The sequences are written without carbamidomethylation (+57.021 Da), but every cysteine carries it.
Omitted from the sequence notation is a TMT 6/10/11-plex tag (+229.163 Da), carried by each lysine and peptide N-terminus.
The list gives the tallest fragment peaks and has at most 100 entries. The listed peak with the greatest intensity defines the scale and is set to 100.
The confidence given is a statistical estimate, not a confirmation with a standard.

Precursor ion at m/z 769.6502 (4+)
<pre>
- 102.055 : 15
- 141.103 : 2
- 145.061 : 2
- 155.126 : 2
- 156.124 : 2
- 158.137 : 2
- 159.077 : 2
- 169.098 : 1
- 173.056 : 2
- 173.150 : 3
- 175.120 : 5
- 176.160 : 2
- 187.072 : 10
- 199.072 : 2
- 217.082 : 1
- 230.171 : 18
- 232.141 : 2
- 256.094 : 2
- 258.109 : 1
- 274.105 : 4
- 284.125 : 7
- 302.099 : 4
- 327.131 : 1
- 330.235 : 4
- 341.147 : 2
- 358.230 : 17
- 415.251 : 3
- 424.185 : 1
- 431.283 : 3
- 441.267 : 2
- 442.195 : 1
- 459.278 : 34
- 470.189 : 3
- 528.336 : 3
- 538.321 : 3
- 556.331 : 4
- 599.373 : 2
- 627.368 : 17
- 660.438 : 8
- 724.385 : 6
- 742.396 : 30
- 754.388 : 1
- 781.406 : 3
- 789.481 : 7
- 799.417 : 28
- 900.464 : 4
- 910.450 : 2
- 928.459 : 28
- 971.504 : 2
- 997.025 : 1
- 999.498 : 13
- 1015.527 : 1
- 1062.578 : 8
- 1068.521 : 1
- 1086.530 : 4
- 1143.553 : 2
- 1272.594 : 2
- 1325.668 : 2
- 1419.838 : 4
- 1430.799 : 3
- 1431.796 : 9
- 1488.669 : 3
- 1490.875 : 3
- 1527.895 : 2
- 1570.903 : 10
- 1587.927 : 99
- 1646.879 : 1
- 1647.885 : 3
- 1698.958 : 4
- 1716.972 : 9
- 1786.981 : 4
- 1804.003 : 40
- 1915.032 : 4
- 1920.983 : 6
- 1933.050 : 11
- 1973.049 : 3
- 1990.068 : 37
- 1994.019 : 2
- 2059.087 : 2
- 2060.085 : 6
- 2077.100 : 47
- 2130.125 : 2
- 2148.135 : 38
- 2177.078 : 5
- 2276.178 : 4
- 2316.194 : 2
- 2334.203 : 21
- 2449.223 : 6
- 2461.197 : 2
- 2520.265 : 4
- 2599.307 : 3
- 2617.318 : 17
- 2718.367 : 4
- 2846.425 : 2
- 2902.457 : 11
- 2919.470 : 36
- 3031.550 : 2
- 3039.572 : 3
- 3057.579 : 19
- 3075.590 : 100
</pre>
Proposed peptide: QTPADGEASGESEPAKGSEEAKGR
Est. probability: 99%
Calculated monoisotopic mass: 3074.5725 Da
Precursor error: -0.3 ppm
Share of listed intensity explained: 86%
Bonds covered: 20 of 23
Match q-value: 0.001
Source protein: Solute carrier family 12 member 2 (SLC12A2, P55011)
Position in protein: 115-138
Precursor neutral mass: 3074.572 Da
Assignments: 175.120 is y1, 232.141 is y2, 660.438 is y4, 789.481 is y5, 1062.578 is y8, 1419.838 is y9, 1490.875 is y10, 1587.927 is y11, 1716.972 is y12, 1804.003 is y13, 1933.050 is y14, 1990.068 is y15, 2077.100 is y16, 2148.135 is y17, 2334.203 is y19, 2449.223 is y20, 2520.265 is y21, 2617.318 is y22, 2718.367 is y23, 358.230 is b1, 459.278 is b2, 556.331 is b3, 627.368 is b4, 742.396 is b5, 799.417 is b6, 928.459 is b7, 999.498 is b8, 1086.530 is b9, 1143.553 is b10, 1272.594 is b11, 1488.669 is b13, 1570.903 is y11-NH3, 1698.958 is y12-H2O, 1786.981 is y13-NH3, 1915.032 is y14-H2O, 1973.049 is y15-NH3, 2059.087 is y16-H2O, 2060.085 is y16-NH3, 2130.125 is y17-H2O, 2316.194 is y19-H2O, 2599.307 is y22-H2O, 441.267 is b2-H2O, 538.321 is b3-H2O, 724.385 is b5-H2O, 781.406 is b6-H2O, 910.450 is b7-H2O, 1068.521 is b9-H2O, 330.235 is a1, 431.283 is a2, 528.336 is a3, 599.373 is a4, 900.464 is a7, 971.504 is a8, 3075.590 is precursor, 141.103 is int. PA-CO, 145.061 is int. SG, 159.077 is int. AS, 169.098 is int. PA, 173.056 is int. DG, 187.072 is int. AD, 199.072 is int. ES-H2O, 217.082 is int. ES, 256.094 is int. SGE-H2O, 258.109 is int. GEA, 274.105 is int. SGE, 284.125 is int. PAD, 302.099 is int. DGE, 341.147 is int. PADG, 470.189 is int. PADGE, 102.055 is imm E, 230.171 is cleaved tag

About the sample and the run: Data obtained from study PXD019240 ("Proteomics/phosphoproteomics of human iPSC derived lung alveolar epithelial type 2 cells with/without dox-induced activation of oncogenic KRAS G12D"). The sample is from Homo sapiens. Recorded for this sample: strain: iPSC line with NKX2-1 GFP and SFTPC tdTomato reporters; material: iPSC-derived alveolar epithelial type 2 cells; genotype: doxycycline-inducible KRAS G12D in AAVS1; extract: whole proteome; tmt mix: doxycycline vs vehicle. Proteins were cut into peptides with trypsin. The measurements were made on Q Exactive HF-X. These are deconvoluted peaks, so an ion of higher charge, the precursor included, can appear at its 1+ m/z.